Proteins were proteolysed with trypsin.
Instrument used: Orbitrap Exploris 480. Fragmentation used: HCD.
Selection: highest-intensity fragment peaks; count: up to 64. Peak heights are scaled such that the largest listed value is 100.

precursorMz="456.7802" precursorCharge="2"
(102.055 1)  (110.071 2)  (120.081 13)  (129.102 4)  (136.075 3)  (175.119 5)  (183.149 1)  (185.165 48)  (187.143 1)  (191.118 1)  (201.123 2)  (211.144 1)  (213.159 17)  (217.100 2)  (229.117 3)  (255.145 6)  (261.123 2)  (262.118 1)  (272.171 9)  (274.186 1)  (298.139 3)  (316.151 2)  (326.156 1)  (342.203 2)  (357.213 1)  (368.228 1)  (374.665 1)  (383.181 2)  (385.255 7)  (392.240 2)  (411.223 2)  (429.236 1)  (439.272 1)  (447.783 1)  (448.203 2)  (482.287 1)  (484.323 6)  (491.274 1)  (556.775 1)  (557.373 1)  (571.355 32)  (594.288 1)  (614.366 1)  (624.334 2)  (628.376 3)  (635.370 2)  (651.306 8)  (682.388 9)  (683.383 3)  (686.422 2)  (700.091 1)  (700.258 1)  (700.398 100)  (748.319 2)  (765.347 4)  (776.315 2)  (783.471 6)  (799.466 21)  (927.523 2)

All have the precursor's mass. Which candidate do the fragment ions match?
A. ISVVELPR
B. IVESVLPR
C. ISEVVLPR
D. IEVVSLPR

(B)
Matching b and y ions: 5 for A, 10 for B, 7 for C and 6 for D.

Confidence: confident, 99%
Fragment ions: 700.398 -> y6, 185.165 -> a2, 571.355 -> y5, 799.466 -> y7, 213.159 -> b2, 682.388 -> y6-18, 272.171 -> y2, 385.255 -> y3, 484.323 -> y4, 255.145 -> y2-17, 175.119 -> y1, 229.117 -> int(VE), 298.139 -> int(VES-18), 201.123 -> int(VE-28), 316.151 -> int(VES), 411.223 -> b4-18, 342.203 -> b3, 183.149 -> int(LP-28), 368.228 -> y3-17, 102.055 -> Imm-E, 211.144 -> int(LP), 429.236 -> b4